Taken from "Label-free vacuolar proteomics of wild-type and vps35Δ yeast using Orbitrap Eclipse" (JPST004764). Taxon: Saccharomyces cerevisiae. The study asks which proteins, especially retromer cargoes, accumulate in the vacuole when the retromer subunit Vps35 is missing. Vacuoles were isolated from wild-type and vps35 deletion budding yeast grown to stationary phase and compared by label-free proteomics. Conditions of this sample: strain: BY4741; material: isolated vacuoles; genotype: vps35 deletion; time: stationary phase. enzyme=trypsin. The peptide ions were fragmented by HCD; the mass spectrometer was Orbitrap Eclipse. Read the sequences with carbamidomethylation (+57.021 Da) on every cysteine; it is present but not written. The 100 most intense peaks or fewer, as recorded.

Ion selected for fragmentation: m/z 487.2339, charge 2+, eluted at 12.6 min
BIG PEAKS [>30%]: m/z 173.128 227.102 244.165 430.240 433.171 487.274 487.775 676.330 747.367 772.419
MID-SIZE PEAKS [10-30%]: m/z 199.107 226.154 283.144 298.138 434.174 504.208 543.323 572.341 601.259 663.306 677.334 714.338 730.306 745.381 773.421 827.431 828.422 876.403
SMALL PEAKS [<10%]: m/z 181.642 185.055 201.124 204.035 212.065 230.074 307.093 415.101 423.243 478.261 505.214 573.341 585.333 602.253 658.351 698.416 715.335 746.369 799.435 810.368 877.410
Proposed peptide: PEAPGYDPK
ID confidence: firm, 98%
Modifications: none
Formula: C44H64N10O15
Precursor mass error: -2.1 ppm
Bond coverage: 4 of 8
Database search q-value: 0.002
Specificity: one end was not made by the enzyme
Marked peaks: y2 +PK = 244.165, y6 = 676.330, y7 +A = 747.367, y8 +E = 876.403, b2 +PE = 227.102, b3 +A = 298.138, b7 = 730.306, y2-18 = 226.154, a2 = 199.107, int(PGYD) = 433.171, int(PGYD) iso1 = 434.174, y6 iso1 = 677.334, y8 iso1 = 877.410